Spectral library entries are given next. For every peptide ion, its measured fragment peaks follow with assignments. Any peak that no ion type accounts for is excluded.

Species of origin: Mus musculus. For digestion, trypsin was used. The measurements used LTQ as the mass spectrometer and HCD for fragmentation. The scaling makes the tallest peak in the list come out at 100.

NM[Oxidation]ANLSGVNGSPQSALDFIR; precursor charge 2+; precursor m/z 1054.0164
175.119 -> I=19 <y1>
198.087 -> I=7 <b2-64>
226.118 -> I=10 <int. PQ>
262.085 -> I=58 <b2>
269.124 -> I=10 <b3-64>
288.203 -> I=7 <y2>
333.122 -> I=25 <b3>
419.170 -> I=7 <a4>
430.139 -> I=10 <b4-17>
435.271 -> I=41 <y3>
447.165 -> I=32 <b4>
496.251 -> I=8 <b5-64>
543.223 -> I=13 <b5-17>
550.298 -> I=22 <y4>
560.249 -> I=32 <b5>
630.255 -> I=7 <b6-17>
663.382 -> I=15 <y5>
734.419 -> I=11 <y6>
786.345 -> I=9 <b8-17>
821.451 -> I=18 <y7>
1046.563 -> I=100 <y9>
1133.595 -> I=18 <y10>
1190.616 -> I=50 <y11>
1287.635 -> I=11 <y12-17>
1304.659 -> I=91 <y12>
1403.728 -> I=19 <y13>
1443.724 -> I=7 <y14-17>
1460.749 -> I=67 <y14>
1529.771 -> I=8 <y15-18>
1530.757 -> I=10 <y15-17>
1547.781 -> I=98 <y15>
1660.865 -> I=23 <y16>
1774.907 -> I=19 <y17>
1845.945 -> I=13 <y18>
Reliability: 99%

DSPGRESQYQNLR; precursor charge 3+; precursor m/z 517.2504
136.076 -> I=20 <imm. Y>
175.071 -> I=34 <a2>
175.119 -> I=14 <y1>
203.066 -> I=12 <b2>
288.203 -> I=4 <y2>
402.246 -> I=16 <y3>
449.897 -> I=14 <y11^3+>
513.278 -> I=6 <y4-17>
527.257 -> I=4 <int. PGRES>
530.305 -> I=22 <y4>
617.302 -> I=11 <y10-17^2+>
625.816 -> I=23 <y10^2+>
655.315 -> I=11 <int. PGRESQ>
665.335 -> I=3 <y11-18^2+>
665.830 -> I=10 <y11-17^2+>
674.342 -> I=100 <y11^2+>
693.368 -> I=23 <y5>
857.377 -> I=3 <b8>
1037.502 -> I=3 <y8>
Reliability: 99%

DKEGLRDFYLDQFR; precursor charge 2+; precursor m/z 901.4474
136.076 -> I=3 <imm. Y>
158.092 -> I=3 <y1-17>
175.119 -> I=15 <y1>
226.118 -> I=4 <b2-18>
305.160 -> I=3 <y2-17>
432.235 -> I=4 <y3-18>
450.245 -> I=60 <y3>
565.273 -> I=4 <y4>
699.378 -> I=5 <b6>
715.364 -> I=33 <y11^2+>
779.886 -> I=4 <y12^2+>
814.404 -> I=14 <b7>
835.421 -> I=6 <y13-17^2+>
841.419 -> I=4 <y6>
843.933 -> I=100 <y13^2+>
892.441 -> I=15 <precursor-18^2+>
892.934 -> I=48 <precursor-17^2+>
988.488 -> I=18 <y7>
1103.515 -> I=10 <y8>
1237.621 -> I=11 <b10>
1335.623 -> I=4 <b11-17>
1352.648 -> I=47 <b11>
1412.694 -> I=5 <y11-17>
1480.704 -> I=4 <b12>
1541.739 -> I=3 <y12-17>
1599.778 -> I=4 <a13>
1627.774 -> I=5 <b13>
Reliability: 99%

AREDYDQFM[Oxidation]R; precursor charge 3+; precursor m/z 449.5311
136.076 -> I=75 <imm. Y>
175.119 -> I=30 <y1>
211.119 -> I=16 <b2-17>
228.145 -> I=6 <b2>
258.155 -> I=21 <y2-64>
304.145 -> I=29 <y2-18>
322.154 -> I=24 <y2>
405.224 -> I=38 <y3-64>
469.222 -> I=28 <y3>
472.214 -> I=100 <b4>
533.282 -> I=20 <y4-64>
580.254 -> I=14 <y4-17>
597.281 -> I=10 <y4>
635.277 -> I=29 <b5>
648.309 -> I=8 <y5-64>
750.304 -> I=39 <b6>
878.365 -> I=7 <b7>
Reliability: 99%

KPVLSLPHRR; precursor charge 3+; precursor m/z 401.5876
169.133 -> I=25 <int. PV-28>
175.119 -> I=21 <y1>
197.128 -> I=25 <int. PV>
235.119 -> I=5 <int. PH>
283.170 -> I=4 <y4^2+>
383.227 -> I=4 <y6^2+>
397.244 -> I=6 <int. PVLS>
439.769 -> I=24 <y7^2+>
489.304 -> I=34 <y8^2+>
529.323 -> I=5 <y9-17^2+>
537.830 -> I=100 <y9^2+>
548.304 -> I=13 <y4-17>
565.333 -> I=11 <y4>
748.420 -> I=9 <y6-17>
765.446 -> I=3 <y6>
861.506 -> I=7 <y7-17>
878.534 -> I=5 <y7>
Reliability: 99%